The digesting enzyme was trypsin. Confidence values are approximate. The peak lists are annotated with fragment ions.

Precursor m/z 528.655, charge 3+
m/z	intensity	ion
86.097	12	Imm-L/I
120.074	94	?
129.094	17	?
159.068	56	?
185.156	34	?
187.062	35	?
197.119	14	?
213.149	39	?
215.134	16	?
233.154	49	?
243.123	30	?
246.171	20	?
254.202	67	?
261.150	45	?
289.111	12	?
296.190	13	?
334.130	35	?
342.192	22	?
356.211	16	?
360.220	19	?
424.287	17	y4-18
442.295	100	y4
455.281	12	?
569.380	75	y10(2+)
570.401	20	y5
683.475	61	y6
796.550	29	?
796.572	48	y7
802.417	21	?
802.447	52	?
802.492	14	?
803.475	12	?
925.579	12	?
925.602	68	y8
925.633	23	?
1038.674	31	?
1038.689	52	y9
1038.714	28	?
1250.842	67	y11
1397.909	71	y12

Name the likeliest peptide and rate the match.
  DAFLVLEILKPVVK, probability 0.99

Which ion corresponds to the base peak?
The ion observed at m/z 442.295 is y4. It represents the last 4 residues (PVVK), charge 1+.

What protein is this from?
Bifunctional folylpolyglutamate synthase/dihydrofolate synthase (ECC12_00700, A0A438PY77, Helicobacter pylori), residues 319 to 332; the same sequence is also encoded elsewhere (other genes: 15).

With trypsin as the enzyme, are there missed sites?
None present.

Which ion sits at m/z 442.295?
Identity of m/z 442.295: y4 - the last 4 residues (PVVK), charge 1+.